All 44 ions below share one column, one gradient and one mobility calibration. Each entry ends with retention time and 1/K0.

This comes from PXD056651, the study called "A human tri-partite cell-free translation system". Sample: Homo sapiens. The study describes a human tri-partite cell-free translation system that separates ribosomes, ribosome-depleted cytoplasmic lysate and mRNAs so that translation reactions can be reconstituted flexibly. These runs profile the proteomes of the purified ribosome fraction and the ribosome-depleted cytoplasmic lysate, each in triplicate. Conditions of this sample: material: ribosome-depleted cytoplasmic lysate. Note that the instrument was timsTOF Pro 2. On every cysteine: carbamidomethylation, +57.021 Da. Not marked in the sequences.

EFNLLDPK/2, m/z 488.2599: 67.8 min, 1/K0 0.808
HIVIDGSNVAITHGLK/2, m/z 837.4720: 53.2 min, 1/K0 1.126
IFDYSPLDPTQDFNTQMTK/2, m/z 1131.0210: 91.5 min, 1/K0 1.217
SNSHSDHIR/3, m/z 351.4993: 2.7 min, 1/K0 0.666
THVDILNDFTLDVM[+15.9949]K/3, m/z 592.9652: 84.5 min, 1/K0 0.876
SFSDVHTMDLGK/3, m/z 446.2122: 45.7 min, 1/K0 0.814
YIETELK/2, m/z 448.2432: 32.7 min, 1/K0 0.807
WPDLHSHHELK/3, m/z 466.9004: 30.4 min, 1/K0 0.717
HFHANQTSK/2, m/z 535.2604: 5.0 min, 1/K0 0.836
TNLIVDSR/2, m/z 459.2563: 34.4 min, 1/K0 0.803
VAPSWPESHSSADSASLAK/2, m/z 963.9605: 43.9 min, 1/K0 1.161
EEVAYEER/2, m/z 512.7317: 18.7 min, 1/K0 0.832
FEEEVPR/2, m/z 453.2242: 30.5 min, 1/K0 0.823
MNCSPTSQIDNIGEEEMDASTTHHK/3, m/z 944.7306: 53.4 min, 1/K0 1.095
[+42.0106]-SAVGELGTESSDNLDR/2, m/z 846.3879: 56.5 min, 1/K0 1.058
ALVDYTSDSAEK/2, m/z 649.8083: 36.8 min, 1/K0 0.932
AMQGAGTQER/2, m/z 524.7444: 9.4 min, 1/K0 0.832
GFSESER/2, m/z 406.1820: 12.1 min, 1/K0 0.750
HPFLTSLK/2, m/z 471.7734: 40.8 min, 1/K0 0.810
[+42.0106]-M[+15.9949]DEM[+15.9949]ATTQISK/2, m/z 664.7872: 29.7 min, 1/K0 0.951
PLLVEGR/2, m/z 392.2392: 36.6 min, 1/K0 0.760
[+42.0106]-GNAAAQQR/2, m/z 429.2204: 15.3 min, 1/K0 0.766
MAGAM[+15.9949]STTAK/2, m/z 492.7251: 9.3 min, 1/K0 0.770
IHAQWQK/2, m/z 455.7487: 15.2 min, 1/K0 0.776
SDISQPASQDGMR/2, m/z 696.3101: 24.6 min, 1/K0 0.926
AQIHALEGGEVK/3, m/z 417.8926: 27.2 min, 1/K0 0.726
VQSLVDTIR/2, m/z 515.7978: 51.1 min, 1/K0 0.854
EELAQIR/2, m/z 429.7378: 29.9 min, 1/K0 0.793
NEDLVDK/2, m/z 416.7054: 16.6 min, 1/K0 0.750
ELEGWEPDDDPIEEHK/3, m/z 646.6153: 60.8 min, 1/K0 0.872
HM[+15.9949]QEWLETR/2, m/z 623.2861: 29.8 min, 1/K0 0.912
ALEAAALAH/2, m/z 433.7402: 38.6 min, 1/K0 0.819
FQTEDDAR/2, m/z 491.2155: 13.5 min, 1/K0 0.823
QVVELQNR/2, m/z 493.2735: 26.1 min, 1/K0 0.808
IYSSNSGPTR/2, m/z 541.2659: 13.7 min, 1/K0 0.831
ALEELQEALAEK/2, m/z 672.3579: 69.8 min, 1/K0 0.959
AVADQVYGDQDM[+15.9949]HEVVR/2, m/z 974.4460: 37.0 min, 1/K0 1.144
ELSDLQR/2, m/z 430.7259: 23.0 min, 1/K0 0.767
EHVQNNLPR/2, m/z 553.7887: 14.6 min, 1/K0 0.880
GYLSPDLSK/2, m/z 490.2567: 44.7 min, 1/K0 0.824
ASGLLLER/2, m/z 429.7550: 45.2 min, 1/K0 0.779
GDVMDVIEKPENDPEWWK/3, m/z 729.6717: 84.5 min, 1/K0 0.864
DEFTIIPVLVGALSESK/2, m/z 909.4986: 105.6 min, 1/K0 1.103
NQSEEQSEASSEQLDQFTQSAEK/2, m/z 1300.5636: 53.1 min, 1/K0 1.260